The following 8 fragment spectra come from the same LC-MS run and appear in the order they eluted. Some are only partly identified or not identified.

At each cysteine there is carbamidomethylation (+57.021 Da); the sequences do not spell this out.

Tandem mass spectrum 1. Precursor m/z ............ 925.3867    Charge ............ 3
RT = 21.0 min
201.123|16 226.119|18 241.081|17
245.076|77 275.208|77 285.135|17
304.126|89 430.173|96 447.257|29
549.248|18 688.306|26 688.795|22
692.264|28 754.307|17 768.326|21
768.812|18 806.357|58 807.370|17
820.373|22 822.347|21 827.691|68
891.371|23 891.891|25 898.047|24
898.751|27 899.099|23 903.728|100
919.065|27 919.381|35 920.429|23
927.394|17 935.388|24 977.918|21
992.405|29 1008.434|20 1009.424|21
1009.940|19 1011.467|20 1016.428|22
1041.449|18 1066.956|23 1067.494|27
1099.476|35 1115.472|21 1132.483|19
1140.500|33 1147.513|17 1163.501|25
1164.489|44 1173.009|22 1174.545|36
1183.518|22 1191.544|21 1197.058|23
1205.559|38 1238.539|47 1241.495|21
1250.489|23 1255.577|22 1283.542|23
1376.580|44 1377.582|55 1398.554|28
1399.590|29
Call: YEHFDKGDYQ[+0.9840]DHGNYFM[+15.9949]YGDKK (low, 45%) or YEHFDKGDYQDHGN[+0.9840]YFM[+15.9949]YGDKK (very low, 30%) or something else (very low, 25%)
Assignments for the first candidate:
201.123|16 [unknown] 226.119|18 [unknown] 241.081|17 [unknown]
245.076|77 [unknown] 275.208|77 [y2] 285.135|17 [unknown]
304.126|89 [unknown] 430.173|96 [b3] 447.257|29 [y4]
549.248|18 [unknown] 688.306|26 [y11^2] 688.795|22 [unknown]
692.264|28 [b5] 754.307|17 [unknown] 768.326|21 [unknown]
768.812|18 [b12^2] 806.357|58 [unknown] 807.370|17 [unknown]
820.373|22 [b6] 822.347|21 [unknown] 827.691|68 [unknown]
891.371|23 [unknown] 891.891|25 [y14^2] 898.047|24 [unknown]
898.751|27 [unknown] 899.099|23 [unknown] 903.728|100 [unknown]
919.065|27 [unknown] 919.381|35 [p-H2O^3] 920.429|23 [unknown]
927.394|17 [unknown] 935.388|24 [unknown] 977.918|21 [y16^2]
992.405|29 [b8] 1008.434|20 [unknown] 1009.424|21 [b16^2]
1009.940|19 [unknown] 1011.467|20 [unknown] 1016.428|22 [unknown]
1041.449|18 [unknown] 1066.956|23 [unknown] 1067.494|27 [y8]
1099.476|35 [y18^2] 1115.472|21 [unknown] 1132.483|19 [unknown]
1140.500|33 [unknown] 1147.513|17 [unknown] 1163.501|25 [y9-H2O]
1164.489|44 [y9-NH3] 1173.009|22 [y19^2] 1174.545|36 [unknown]
1183.518|22 [unknown] 1191.544|21 [unknown] 1197.058|23 [unknown]
1205.559|38 [unknown] 1238.539|47 [y10] 1241.495|21 [b20-H2O^2]
1250.489|23 [b20^2] 1255.577|22 [unknown] 1283.542|23 [unknown]
1376.580|44 [unknown] 1377.582|55 [unknown] 1398.554|28 [unknown]
1399.590|29 [unknown]

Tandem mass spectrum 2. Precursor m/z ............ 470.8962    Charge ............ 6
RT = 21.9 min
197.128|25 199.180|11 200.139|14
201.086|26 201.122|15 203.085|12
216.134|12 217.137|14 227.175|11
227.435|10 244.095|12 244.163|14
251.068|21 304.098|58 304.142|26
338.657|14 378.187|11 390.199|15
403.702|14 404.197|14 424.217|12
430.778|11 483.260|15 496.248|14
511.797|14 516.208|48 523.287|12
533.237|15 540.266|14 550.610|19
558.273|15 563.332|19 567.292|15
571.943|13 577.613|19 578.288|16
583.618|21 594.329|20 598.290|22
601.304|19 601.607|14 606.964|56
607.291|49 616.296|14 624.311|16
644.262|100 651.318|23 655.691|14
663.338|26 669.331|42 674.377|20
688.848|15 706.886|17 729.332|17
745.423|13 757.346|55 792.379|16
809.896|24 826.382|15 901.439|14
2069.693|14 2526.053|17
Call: ERDDQLLMAENEKQEALHAAHNEK with an M+1 precursor (fairly high, 90%)
Assignments:
197.128|25 [unknown] 199.180|11 [unknown] 200.139|14 [unknown]
201.086|26 [unknown] 201.122|15 [unknown] 203.085|12 [unknown]
216.134|12 [unknown] 217.137|14 [unknown] 227.175|11 [unknown]
227.435|10 [unknown] 244.095|12 [unknown] 244.163|14 [unknown]
251.068|21 [unknown] 304.098|58 [unknown] 304.142|26 [unknown]
338.657|14 [unknown] 378.187|11 [unknown] 390.199|15 [y3]
403.702|14 [y7^2] 404.197|14 [unknown] 424.217|12 [unknown]
430.778|11 [unknown] 483.260|15 [unknown] 496.248|14 [unknown]
511.797|14 [unknown] 516.208|48 [b4] 523.287|12 [unknown]
533.237|15 [unknown] 540.266|14 [y14^3] 550.610|19 [unknown]
558.273|15 [unknown] 563.332|19 [unknown] 567.292|15 [unknown]
571.943|13 [unknown] 577.613|19 [unknown] 578.288|16 [unknown]
583.618|21 [unknown] 594.329|20 [unknown] 598.290|22 [y5]
601.304|19 [unknown] 601.607|14 [unknown] 606.964|56 [y16^3]
607.291|49 [unknown] 616.296|14 [unknown] 624.311|16 [y11^2]
644.262|100 [b5] 651.318|23 [y6-H2O] 655.691|14 [unknown]
663.338|26 [unknown] 669.331|42 [y6] 674.377|20 [unknown]
688.848|15 [unknown] 706.886|17 [unknown] 729.332|17 [unknown]
745.423|13 [unknown] 757.346|55 [b6] 792.379|16 [unknown]
809.896|24 [y14^2] 826.382|15 [unknown] 901.439|14 [y16-NH3^2]
2069.693|14 [unknown] 2526.053|17 [unknown]

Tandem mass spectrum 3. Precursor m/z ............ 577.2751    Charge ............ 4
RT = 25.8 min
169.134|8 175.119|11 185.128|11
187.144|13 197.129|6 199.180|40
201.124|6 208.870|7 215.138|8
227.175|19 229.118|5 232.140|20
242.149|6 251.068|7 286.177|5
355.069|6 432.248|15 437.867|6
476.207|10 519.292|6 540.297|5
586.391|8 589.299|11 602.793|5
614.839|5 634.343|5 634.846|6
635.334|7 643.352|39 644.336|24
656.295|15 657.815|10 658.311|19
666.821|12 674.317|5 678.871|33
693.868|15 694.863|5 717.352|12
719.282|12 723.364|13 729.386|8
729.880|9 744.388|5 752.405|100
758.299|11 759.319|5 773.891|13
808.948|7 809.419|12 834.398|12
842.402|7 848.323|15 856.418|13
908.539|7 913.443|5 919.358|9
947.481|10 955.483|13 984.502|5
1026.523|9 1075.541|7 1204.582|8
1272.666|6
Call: unidentified

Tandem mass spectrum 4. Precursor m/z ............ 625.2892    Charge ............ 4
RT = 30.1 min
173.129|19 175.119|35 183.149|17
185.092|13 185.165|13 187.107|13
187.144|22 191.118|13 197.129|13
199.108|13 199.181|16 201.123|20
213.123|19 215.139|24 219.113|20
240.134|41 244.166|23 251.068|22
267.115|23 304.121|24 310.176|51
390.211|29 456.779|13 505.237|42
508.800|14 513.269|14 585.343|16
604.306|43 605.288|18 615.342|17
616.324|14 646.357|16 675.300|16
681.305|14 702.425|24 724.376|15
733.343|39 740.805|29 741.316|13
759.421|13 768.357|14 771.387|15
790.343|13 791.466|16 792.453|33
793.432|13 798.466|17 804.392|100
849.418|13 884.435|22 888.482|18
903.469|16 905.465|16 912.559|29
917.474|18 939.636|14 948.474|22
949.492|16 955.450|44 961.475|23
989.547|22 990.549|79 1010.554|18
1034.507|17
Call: AM[+15.9949]GEDVSEEHLHEVIAEVDTNR with an M+2 precursor (medium, 80%) or something else (very low, 20%)
Assignments:
173.129|19 [unknown] 175.119|35 [y1] 183.149|17 [unknown]
185.092|13 [unknown] 185.165|13 [unknown] 187.107|13 [unknown]
187.144|22 [unknown] 191.118|13 [unknown] 197.129|13 [unknown]
199.108|13 [unknown] 199.181|16 [unknown] 201.123|20 [unknown]
213.123|19 [unknown] 215.139|24 [unknown] 219.113|20 [unknown]
240.134|41 [unknown] 244.166|23 [unknown] 251.068|22 [unknown]
267.115|23 [unknown] 304.121|24 [unknown] 310.176|51 [unknown]
390.211|29 [y3] 456.779|13 [unknown] 505.237|42 [y4]
508.800|14 [unknown] 513.269|14 [unknown] 585.343|16 [unknown]
604.306|43 [y5] 605.288|18 [unknown] 615.342|17 [unknown]
616.324|14 [unknown] 646.357|16 [unknown] 675.300|16 [unknown]
681.305|14 [unknown] 702.425|24 [unknown] 724.376|15 [unknown]
733.343|39 [y6] 740.805|29 [b13^2] 741.316|13 [unknown]
759.421|13 [unknown] 768.357|14 [unknown] 771.387|15 [unknown]
790.343|13 [b14^2] 791.466|16 [unknown] 792.453|33 [unknown]
793.432|13 [unknown] 798.466|17 [unknown] 804.392|100 [y7]
849.418|13 [unknown] 884.435|22 [unknown] 888.482|18 [unknown]
903.469|16 [unknown] 905.465|16 [unknown] 912.559|29 [unknown]
917.474|18 [y8] 939.636|14 [unknown] 948.474|22 [unknown]
949.492|16 [unknown] 955.450|44 [unknown] 961.475|23 [unknown]
989.547|22 [unknown] 990.549|79 [unknown] 1010.554|18 [unknown]
1034.507|17 [unknown]

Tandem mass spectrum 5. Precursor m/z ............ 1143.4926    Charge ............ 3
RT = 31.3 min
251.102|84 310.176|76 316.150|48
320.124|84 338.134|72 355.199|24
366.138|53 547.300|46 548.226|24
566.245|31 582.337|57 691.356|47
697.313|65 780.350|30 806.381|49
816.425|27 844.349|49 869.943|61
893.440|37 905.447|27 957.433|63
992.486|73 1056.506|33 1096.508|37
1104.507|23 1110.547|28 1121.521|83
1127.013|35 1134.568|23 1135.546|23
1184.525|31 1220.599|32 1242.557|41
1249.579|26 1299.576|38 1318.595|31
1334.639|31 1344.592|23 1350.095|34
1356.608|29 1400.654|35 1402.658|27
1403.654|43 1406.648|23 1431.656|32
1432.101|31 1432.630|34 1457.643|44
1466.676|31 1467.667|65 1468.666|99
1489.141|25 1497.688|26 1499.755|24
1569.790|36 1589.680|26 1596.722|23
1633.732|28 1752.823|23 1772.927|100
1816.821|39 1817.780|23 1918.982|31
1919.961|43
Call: SYSLDYTTEDGGEFTKYNNGEVLM[+15.9949]GNTDYK with an M+1 precursor (high, 99%)
Assignments:
251.102|84 [b2] 310.176|76 [y2] 316.150|48 [int(SLD)]
320.124|84 [b3-H2O] 338.134|72 [b3] 355.199|24 [unknown]
366.138|53 [unknown] 547.300|46 [unknown] 548.226|24 [unknown]
566.245|31 [b5] 582.337|57 [unknown] 691.356|47 [unknown]
697.313|65 [y6] 780.350|30 [y7-CH4SO] 806.381|49 [unknown]
816.425|27 [unknown] 844.349|49 [y7] 869.943|61 [unknown]
893.440|37 [y8-CH4SO] 905.447|27 [unknown] 957.433|63 [y8]
992.486|73 [unknown] 1056.506|33 [y9] 1096.508|37 [unknown]
1104.507|23 [unknown] 1110.547|28 [unknown] 1121.521|83 [unknown]
1127.013|35 [y20^2] 1134.568|23 [unknown] 1135.546|23 [unknown]
1184.525|31 [y21^2] 1220.599|32 [unknown] 1242.557|41 [y11]
1249.579|26 [unknown] 1299.576|38 [y23^2] 1318.595|31 [unknown]
1334.639|31 [unknown] 1344.592|23 [unknown] 1350.095|34 [y24^2]
1356.608|29 [y12] 1400.654|35 [unknown] 1402.658|27 [unknown]
1403.654|43 [unknown] 1406.648|23 [y13-CH4SO] 1431.656|32 [unknown]
1432.101|31 [unknown] 1432.630|34 [unknown] 1457.643|44 [unknown]
1466.676|31 [unknown] 1467.667|65 [unknown] 1468.666|99 [unknown]
1489.141|25 [y26^2] 1497.688|26 [unknown] 1499.755|24 [unknown]
1569.790|36 [unknown] 1589.680|26 [unknown] 1596.722|23 [unknown]
1633.732|28 [y14] 1752.823|23 [unknown] 1772.927|100 [unknown]
1816.821|39 [unknown] 1817.780|23 [unknown] 1918.982|31 [unknown]
1919.961|43 [unknown]

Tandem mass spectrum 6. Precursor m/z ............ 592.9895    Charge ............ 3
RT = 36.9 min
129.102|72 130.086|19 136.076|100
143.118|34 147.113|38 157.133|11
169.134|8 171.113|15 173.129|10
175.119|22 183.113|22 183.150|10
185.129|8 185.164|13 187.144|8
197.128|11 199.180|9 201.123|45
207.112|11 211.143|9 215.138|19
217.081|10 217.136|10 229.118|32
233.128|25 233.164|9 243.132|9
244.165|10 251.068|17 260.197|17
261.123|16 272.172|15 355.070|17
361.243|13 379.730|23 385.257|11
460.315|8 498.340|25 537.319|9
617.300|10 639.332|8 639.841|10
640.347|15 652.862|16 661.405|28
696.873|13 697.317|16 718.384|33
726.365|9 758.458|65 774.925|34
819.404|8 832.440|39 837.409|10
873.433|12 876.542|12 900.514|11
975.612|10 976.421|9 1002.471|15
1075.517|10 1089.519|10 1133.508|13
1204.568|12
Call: EKYGYLTYPYLIPR with an M+1 precursor (fairly high, 90%)
Assignments:
129.102|72 [unknown] 130.086|19 [unknown] 136.076|100 [Y immonium]
143.118|34 [unknown] 147.113|38 [unknown] 157.133|11 [unknown]
169.134|8 [unknown] 171.113|15 [unknown] 173.129|10 [unknown]
175.119|22 [y1] 183.113|22 [unknown] 183.150|10 [unknown]
185.129|8 [unknown] 185.164|13 [unknown] 187.144|8 [unknown]
197.128|11 [unknown] 199.180|9 [unknown] 201.123|45 [unknown]
207.112|11 [unknown] 211.143|9 [unknown] 215.138|19 [unknown]
217.081|10 [unknown] 217.136|10 [unknown] 229.118|32 [unknown]
233.128|25 [unknown] 233.164|9 [unknown] 243.132|9 [unknown]
244.165|10 [unknown] 251.068|17 [unknown] 260.197|17 [unknown]
261.123|16 [unknown] 272.172|15 [y2] 355.070|17 [unknown]
361.243|13 [unknown] 379.730|23 [y6^2] 385.257|11 [y3]
460.315|8 [unknown] 498.340|25 [y4] 537.319|9 [unknown]
617.300|10 [unknown] 639.332|8 [unknown] 639.841|10 [unknown]
640.347|15 [unknown] 652.862|16 [unknown] 661.405|28 [y5]
696.873|13 [unknown] 697.317|16 [unknown] 718.384|33 [unknown]
726.365|9 [unknown] 758.458|65 [y6] 774.925|34 [unknown]
819.404|8 [unknown] 832.440|39 [unknown] 837.409|10 [b7-H2O]
873.433|12 [unknown] 876.542|12 [unknown] 900.514|11 [unknown]
975.612|10 [unknown] 976.421|9 [unknown] 1002.471|15 [unknown]
1075.517|10 [unknown] 1089.519|10 [unknown] 1133.508|13 [unknown]
1204.568|12 [unknown]

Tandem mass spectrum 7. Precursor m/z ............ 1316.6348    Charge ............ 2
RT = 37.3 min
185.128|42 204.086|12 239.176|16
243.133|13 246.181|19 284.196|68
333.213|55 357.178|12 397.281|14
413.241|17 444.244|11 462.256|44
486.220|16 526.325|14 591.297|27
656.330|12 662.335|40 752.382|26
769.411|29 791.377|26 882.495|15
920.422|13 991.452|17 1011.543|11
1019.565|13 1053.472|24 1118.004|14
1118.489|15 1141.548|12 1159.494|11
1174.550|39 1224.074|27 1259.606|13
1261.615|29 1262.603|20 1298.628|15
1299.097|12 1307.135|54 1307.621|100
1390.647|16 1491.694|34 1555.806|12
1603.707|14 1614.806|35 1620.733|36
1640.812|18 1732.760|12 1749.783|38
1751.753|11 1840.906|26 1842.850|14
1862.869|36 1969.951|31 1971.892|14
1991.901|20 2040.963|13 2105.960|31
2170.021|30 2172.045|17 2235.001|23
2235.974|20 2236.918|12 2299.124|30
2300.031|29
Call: IAVLENELEETENRAEEAEESVK with an M+1 precursor (high, 99%)
Assignments:
185.128|42 [b2] 204.086|12 [unknown] 239.176|16 [unknown]
243.133|13 [int(LE)] 246.181|19 [y2] 284.196|68 [b3]
333.213|55 [y3] 357.178|12 [int(LEN)] 397.281|14 [b4]
413.241|17 [int(AVLE)] 444.244|11 [y4-H2O] 462.256|44 [y4]
486.220|16 [int(LENE)] 526.325|14 [b5] 591.297|27 [y5]
656.330|12 [unknown] 662.335|40 [y6] 752.382|26 [b7-NH3]
769.411|29 [b7] 791.377|26 [y7] 882.495|15 [b8]
920.422|13 [y8] 991.452|17 [y9] 1011.543|11 [b9]
1019.565|13 [unknown] 1053.472|24 [y18^2] 1118.004|14 [y19^2]
1118.489|15 [unknown] 1141.548|12 [unknown] 1159.494|11 [unknown]
1174.550|39 [y20^2] 1224.074|27 [y21^2] 1259.606|13 [y22^2]
1261.615|29 [y11] 1262.603|20 [unknown] 1298.628|15 [unknown]
1299.097|12 [unknown] 1307.135|54 [p-H2O^2] 1307.621|100 [p-NH3^2]
1390.647|16 [y12] 1491.694|34 [y13] 1555.806|12 [unknown]
1603.707|14 [y14-NH3] 1614.806|35 [unknown] 1620.733|36 [y14]
1640.812|18 [b14] 1732.760|12 [y15-NH3] 1749.783|38 [y15]
1751.753|11 [unknown] 1840.906|26 [b16] 1842.850|14 [unknown]
1862.869|36 [y16] 1969.951|31 [b17] 1971.892|14 [unknown]
1991.901|20 [y17] 2040.963|13 [b18] 2105.960|31 [y18]
2170.021|30 [b19] 2172.045|17 [unknown] 2235.001|23 [y19]
2235.974|20 [unknown] 2236.918|12 [unknown] 2299.124|30 [unknown]
2300.031|29 [unknown]

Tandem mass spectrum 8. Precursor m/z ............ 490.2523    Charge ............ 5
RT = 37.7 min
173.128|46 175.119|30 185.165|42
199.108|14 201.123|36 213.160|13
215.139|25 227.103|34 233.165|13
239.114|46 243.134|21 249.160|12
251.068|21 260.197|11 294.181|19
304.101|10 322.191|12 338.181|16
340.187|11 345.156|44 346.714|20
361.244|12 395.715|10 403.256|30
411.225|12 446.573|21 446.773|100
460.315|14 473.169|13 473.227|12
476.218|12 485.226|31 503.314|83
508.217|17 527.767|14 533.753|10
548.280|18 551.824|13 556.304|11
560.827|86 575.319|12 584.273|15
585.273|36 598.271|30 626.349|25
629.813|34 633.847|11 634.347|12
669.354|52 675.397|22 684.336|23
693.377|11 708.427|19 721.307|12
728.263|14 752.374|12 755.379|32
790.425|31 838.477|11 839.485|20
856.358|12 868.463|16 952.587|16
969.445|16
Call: THVDCDKLPEMDLSLFITRR with an M+1 precursor (high, 99%)
Assignments:
173.128|46 [int(LS-CO)] 175.119|30 [y1] 185.165|42 [unknown]
199.108|14 [int(PE-CO)] 201.123|36 [int(LS)] 213.160|13 [unknown]
215.139|25 [int(IT)] 227.103|34 [int(PE)] 233.165|13 [unknown]
239.114|46 [b2] 243.134|21 [unknown] 249.160|12 [unknown]
251.068|21 [unknown] 260.197|11 [unknown] 294.181|19 [unknown]
304.101|10 [unknown] 322.191|12 [unknown] 338.181|16 [b3]
340.187|11 [int(LPE)] 345.156|44 [unknown] 346.714|20 [y5^2]
361.244|12 [unknown] 395.715|10 [unknown] 403.256|30 [y6^2]
411.225|12 [unknown] 446.573|21 [unknown] 446.773|100 [y7^2]
460.315|14 [unknown] 473.169|13 [int(PEMD)] 473.227|12 [unknown]
476.218|12 [b8-H2O^2] 485.226|31 [b8^2] 503.314|83 [y8^2]
508.217|17 [unknown] 527.767|14 [unknown] 533.753|10 [b9^2]
548.280|18 [unknown] 551.824|13 [y9-H2O^2] 556.304|11 [unknown]
560.827|86 [y9^2] 575.319|12 [unknown] 584.273|15 [unknown]
585.273|36 [unknown] 598.271|30 [b10^2] 626.349|25 [y10^2]
629.813|34 [unknown] 633.847|11 [unknown] 634.347|12 [unknown]
669.354|52 [unknown] 675.397|22 [y5-NH3] 684.336|23 [unknown]
693.377|11 [unknown] 708.427|19 [unknown] 721.307|12 [b12^2]
728.263|14 [b6] 752.374|12 [unknown] 755.379|32 [unknown]
790.425|31 [unknown] 838.477|11 [unknown] 839.485|20 [unknown]
856.358|12 [b7] 868.463|16 [unknown] 952.587|16 [unknown]
969.445|16 [b8]

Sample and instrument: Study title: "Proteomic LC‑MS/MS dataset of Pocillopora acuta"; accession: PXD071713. The sample material stems from Pocillopora acuta. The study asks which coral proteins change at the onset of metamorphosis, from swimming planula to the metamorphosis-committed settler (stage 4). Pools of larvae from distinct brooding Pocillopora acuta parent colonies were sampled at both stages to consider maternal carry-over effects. Proteins were proteolysed with trypsin. The measurements used Q Exactive HF as the mass spectrometer and HCD for fragmentation.